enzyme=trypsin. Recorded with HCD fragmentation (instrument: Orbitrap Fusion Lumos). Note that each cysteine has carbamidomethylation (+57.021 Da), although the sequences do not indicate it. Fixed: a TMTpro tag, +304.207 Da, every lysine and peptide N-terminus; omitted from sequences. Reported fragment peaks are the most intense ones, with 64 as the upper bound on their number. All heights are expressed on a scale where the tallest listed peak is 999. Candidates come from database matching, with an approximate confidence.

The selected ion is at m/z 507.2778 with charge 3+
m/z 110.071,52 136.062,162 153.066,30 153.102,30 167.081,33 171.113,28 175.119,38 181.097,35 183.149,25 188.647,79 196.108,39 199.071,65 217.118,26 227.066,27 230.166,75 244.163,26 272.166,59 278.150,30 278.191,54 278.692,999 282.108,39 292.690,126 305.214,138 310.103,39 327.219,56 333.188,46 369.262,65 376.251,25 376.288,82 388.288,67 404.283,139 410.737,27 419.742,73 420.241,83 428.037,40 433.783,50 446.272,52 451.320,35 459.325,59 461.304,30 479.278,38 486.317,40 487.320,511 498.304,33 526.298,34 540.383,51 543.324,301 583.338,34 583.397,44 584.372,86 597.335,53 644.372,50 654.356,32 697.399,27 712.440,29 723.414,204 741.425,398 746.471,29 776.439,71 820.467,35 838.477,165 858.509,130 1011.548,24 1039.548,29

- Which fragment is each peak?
  y1 = 175.119, y3 = 333.188, y4 = 446.272, y5 = 543.324, y5^2 = 272.166, y6 = 644.372, y7 = 741.425, y8 = 838.477, y8^2 = 419.742, b1 = 404.283, y5-NH3 = 526.298, y7-H2O = 723.414, y8-H2O = 820.467, y8-H2O^2 = 410.737, b2-H3PO4 = 487.320, b3-H3PO4 = 584.372, a1 = 376.288, a3 = 654.356, int(LG) = 171.113, cleaved tag = 305.214

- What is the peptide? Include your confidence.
  1. VT[Phospho]PPPTPLGTR (almost certain, 99%)

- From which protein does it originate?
  Pyridoxal-dependent decarboxylase domain-containing protein 1 (Pdxdc1, Q99K01), residues 686 to 696.

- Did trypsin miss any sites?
  Missed cleavages: none.